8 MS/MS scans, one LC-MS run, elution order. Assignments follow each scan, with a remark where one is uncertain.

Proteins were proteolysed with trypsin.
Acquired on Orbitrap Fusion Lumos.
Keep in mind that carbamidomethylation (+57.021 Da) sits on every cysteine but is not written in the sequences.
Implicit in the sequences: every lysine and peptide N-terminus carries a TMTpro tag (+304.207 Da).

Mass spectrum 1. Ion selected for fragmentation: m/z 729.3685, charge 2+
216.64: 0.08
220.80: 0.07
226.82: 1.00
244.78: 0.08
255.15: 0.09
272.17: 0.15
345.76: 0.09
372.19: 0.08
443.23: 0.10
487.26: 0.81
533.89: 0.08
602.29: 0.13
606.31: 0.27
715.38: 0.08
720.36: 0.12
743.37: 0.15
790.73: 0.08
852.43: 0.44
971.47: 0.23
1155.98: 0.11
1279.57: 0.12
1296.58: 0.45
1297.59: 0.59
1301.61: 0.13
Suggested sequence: GEDHIN[Deamidated]NTPR (confidence 99%)
Peak identities: {"y2": 272.17, "y4": 487.26, "y5": 602.29, "y7": 852.43, "b3": 606.31, "b4": 743.37, "b6": 971.47, "y2-NH3": 255.15, "p-H2O(2+)": 720.36}

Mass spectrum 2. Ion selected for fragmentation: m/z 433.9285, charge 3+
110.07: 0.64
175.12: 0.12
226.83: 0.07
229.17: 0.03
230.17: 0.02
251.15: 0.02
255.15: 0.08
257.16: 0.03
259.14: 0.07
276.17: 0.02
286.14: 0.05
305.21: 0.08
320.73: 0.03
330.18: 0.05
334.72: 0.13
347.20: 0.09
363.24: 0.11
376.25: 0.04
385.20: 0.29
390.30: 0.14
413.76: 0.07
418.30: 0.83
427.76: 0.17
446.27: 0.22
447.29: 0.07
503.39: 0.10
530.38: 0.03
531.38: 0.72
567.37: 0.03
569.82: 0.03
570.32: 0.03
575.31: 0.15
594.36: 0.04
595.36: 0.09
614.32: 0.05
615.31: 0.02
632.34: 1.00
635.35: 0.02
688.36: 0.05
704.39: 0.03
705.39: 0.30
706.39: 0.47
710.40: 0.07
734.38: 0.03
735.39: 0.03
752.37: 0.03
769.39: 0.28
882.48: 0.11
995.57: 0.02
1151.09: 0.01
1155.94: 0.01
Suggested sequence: LIHGQ[Deamidated]VATR (confidence 99%)
Peak identities: {"y1": 175.12, "y2": 276.17, "y3": 347.20, "y4": 446.27, "y5": 575.31, "y6": 632.34, "y7": 769.39, "y7(2+)": 385.20, "y8": 882.48, "b1": 418.30, "b2": 531.38, "b3(2+)": 334.72, "b4(2+)": 363.24, "b5(2+)": 427.76, "y2-NH3": 259.14, "y3-NH3": 330.18, "y6-H2O": 614.32, "y6-NH3": 615.31, "y7-NH3": 752.37, "a1": 390.30, "a2": 503.39, "int(IH)": 251.15, "int(GQ[Deamidated]V)": 286.14, "imm(H)": 110.07, "intact tag": 305.21}

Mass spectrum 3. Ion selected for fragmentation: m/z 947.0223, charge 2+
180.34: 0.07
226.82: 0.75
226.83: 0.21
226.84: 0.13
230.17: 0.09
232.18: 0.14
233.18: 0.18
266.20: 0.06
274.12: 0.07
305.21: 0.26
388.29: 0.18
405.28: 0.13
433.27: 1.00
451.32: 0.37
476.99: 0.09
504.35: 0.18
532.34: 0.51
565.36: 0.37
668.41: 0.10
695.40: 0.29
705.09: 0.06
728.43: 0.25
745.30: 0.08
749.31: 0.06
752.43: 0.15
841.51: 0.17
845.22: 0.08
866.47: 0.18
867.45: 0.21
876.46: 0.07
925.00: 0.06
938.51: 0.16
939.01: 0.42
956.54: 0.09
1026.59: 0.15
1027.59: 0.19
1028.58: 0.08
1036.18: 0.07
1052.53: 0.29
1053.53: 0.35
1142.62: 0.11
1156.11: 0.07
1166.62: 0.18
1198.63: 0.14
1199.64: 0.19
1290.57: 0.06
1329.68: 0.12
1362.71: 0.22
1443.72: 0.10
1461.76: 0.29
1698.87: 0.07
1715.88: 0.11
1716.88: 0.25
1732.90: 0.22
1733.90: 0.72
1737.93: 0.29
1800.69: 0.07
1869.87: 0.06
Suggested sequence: QVYGNAN[Deamidated]LYNK (confidence 75%); or QVYGN[Deamidated]ANLYNK (confidence 25%)
These differ only in where the modification sits.
Peak identities (first sequence): {"y1": 451.32, "y2": 565.36, "y3": 728.43, "y4": 841.51, "y5": 956.54, "y6": 1027.59, "y8": 1198.63, "b1": 433.27, "b2": 532.34, "b3": 695.40, "b4": 752.43, "b5": 866.47, "b7": 1052.53, "y10-NH3": 1443.72, "a1": 405.28, "a2": 504.35, "p-NH3(2+)": 938.51, "intact tag": 305.21, "b7 13C": 1053.53, "y8 13C": 1199.64}

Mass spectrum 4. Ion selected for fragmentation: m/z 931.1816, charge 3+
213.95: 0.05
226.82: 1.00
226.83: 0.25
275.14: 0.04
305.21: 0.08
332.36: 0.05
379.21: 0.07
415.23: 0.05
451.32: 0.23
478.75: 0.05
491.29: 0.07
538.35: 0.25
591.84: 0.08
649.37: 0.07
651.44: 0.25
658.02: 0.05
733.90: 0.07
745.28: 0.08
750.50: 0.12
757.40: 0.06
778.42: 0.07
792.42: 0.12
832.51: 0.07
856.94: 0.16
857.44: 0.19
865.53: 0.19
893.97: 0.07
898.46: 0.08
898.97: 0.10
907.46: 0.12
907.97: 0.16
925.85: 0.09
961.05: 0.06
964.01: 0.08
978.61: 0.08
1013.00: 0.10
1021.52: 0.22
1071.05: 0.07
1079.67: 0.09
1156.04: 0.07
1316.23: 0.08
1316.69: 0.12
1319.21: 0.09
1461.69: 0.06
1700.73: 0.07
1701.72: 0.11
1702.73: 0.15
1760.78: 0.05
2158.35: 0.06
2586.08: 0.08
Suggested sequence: EKGQMNTS[Formyl]AETIDVLSK (confidence 60%); or EKGQMNT[Formyl]SAETIDVLSK (confidence 30%); or something unlisted (confidence 10%)
These differ only in where the modification sits.
Peak identities (first sequence): {"y1": 451.32, "y2": 538.35, "y3": 651.44, "y4": 750.50, "y5": 865.53, "y6": 978.61, "y7": 1079.67, "b5(2+)": 591.84, "b9(2+)": 792.42, "b10(2+)": 856.94, "b11(2+)": 907.46, "b12(2+)": 964.01, "b13(2+)": 1021.52, "b14(2+)": 1071.05, "b11-H2O(2+)": 898.46, "b13-NH3(2+)": 1013.00, "intact tag": 305.21, "b10(2+) 13C": 857.44, "b11-H2O(2+) 13C": 898.97, "b11(2+) 13C": 907.97}

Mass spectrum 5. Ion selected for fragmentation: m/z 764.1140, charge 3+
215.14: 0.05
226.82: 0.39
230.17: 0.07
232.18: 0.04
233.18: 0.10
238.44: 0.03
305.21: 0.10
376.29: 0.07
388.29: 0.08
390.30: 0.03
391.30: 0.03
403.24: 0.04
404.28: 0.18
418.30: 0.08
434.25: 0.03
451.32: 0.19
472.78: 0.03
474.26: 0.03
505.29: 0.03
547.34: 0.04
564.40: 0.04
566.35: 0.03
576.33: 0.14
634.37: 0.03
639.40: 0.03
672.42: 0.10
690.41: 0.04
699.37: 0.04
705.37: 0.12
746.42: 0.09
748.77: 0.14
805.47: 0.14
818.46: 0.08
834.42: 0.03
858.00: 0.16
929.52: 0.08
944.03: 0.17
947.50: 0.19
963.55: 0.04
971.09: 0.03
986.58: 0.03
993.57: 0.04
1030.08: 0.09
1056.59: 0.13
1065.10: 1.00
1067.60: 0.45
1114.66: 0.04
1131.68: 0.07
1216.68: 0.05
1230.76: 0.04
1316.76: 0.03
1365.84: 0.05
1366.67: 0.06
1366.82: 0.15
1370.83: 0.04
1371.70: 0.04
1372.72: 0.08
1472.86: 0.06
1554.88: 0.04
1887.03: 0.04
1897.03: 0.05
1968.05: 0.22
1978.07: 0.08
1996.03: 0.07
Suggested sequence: VGDEIEIVGIRPT[Formyl]QK (confidence 85%); or something unlisted (confidence 15%)
Peak identities: {"y1": 451.32, "y4": 805.47, "y4(2+)": 403.24, "y7": 1131.68, "y7(2+)": 566.35, "y8": 1230.76, "y9(2+)": 672.42, "y10": 1472.86, "y12(2+)": 858.00, "y14": 1887.03, "y14(2+)": 944.03, "b1": 404.28, "b3": 576.33, "b4": 705.37, "b5": 818.46, "b6": 947.50, "b9": 1216.68, "y3-H2O": 690.41, "y5-NH3(2+)": 472.78, "y7-NH3": 1114.66, "a1": 376.29, "intact tag": 305.21}

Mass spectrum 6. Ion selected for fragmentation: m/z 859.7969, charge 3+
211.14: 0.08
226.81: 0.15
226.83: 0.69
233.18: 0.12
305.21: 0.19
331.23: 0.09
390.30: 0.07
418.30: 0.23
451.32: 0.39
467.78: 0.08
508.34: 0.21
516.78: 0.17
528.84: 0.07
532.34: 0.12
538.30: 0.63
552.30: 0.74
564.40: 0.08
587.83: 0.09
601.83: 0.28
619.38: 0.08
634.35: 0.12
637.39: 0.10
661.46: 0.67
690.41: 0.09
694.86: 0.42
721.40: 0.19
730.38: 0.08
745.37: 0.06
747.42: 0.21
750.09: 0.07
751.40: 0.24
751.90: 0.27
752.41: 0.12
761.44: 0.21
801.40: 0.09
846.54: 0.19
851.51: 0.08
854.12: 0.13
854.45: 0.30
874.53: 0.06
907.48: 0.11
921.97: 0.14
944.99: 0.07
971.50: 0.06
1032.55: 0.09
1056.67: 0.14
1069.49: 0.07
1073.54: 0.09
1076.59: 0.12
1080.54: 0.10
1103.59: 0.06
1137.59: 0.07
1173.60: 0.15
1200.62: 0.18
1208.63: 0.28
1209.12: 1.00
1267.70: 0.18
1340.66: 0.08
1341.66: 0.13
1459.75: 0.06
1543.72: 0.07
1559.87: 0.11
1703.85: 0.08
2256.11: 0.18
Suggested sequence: LNSAAISDYAPNGLQVEGK, carrying a sodium ion in place of a proton (+21.982 Da) at an undetermined site (confidence 90%)
Peak identities: {"y1": 451.32, "y2": 508.34, "y9": 1267.70, "y9(2+)": 634.35, "y11(2+)": 751.40, "y13": 1703.85, "y18(2+)": 1080.54, "b1": 418.30, "b2": 532.34, "b3": 619.38, "b4": 690.41, "b5": 761.44, "b6": 874.53, "b8": 1076.59, "y16-NH3(2+)": 971.50, "a1": 390.30, "a6": 846.54, "p-NH3(3+)": 854.12, "intact tag": 305.21, "y11(2+) 13C": 751.90, "p-NH3(3+) 13C": 854.45}

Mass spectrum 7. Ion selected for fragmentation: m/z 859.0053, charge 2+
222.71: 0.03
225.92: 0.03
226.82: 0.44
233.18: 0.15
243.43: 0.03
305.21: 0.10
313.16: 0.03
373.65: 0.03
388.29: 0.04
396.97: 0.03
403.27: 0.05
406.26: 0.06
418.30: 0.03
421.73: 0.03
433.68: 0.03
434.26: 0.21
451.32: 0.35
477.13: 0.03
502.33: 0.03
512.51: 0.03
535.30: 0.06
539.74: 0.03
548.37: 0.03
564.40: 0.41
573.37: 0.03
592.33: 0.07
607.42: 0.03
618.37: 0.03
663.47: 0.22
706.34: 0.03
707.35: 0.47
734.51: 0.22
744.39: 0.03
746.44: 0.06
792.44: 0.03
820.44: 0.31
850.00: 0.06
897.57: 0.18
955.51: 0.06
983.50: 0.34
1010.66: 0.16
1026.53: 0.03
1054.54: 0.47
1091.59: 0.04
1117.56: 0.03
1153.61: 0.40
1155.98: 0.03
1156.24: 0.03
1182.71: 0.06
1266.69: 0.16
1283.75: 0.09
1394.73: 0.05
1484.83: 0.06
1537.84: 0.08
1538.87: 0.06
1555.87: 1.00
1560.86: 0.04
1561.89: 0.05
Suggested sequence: Q[Deamidated]TGDLYAVLK (confidence 99%)
Peak identities: {"y1": 451.32, "y2": 564.40, "y3": 663.47, "y4": 734.51, "y5": 897.57, "y6": 1010.66, "y8": 1182.71, "y9": 1283.75, "b1": 434.26, "b2": 535.30, "b3": 592.33, "b4": 707.35, "b5": 820.44, "b6": 983.50, "b7": 1054.54, "b8": 1153.61, "b9": 1266.69, "a1": 406.26, "a5": 792.44, "a6": 955.51, "p-H2O(2+)": 850.00, "intact tag": 305.21}

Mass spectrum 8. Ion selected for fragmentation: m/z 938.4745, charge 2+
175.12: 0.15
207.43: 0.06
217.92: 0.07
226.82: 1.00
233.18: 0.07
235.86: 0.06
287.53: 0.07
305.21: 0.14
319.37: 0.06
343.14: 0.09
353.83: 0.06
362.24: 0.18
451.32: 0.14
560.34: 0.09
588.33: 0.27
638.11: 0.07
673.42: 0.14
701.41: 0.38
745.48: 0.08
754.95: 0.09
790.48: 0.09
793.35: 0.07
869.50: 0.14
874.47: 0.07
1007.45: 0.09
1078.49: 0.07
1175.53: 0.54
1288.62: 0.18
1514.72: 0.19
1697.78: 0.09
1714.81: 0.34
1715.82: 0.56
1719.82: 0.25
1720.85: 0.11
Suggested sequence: GPQ[Deamidated]LPAPNMLMMDR (confidence 90%)
Peak identities: {"y1": 175.12, "y8": 1007.45, "y9": 1078.49, "y10": 1175.53, "y11": 1288.62, "y13": 1514.72, "b1": 362.24, "b3": 588.33, "b4": 701.41, "b6": 869.50, "a3": 560.34, "a4": 673.42, "int(PNM)": 343.14, "intact tag": 305.21}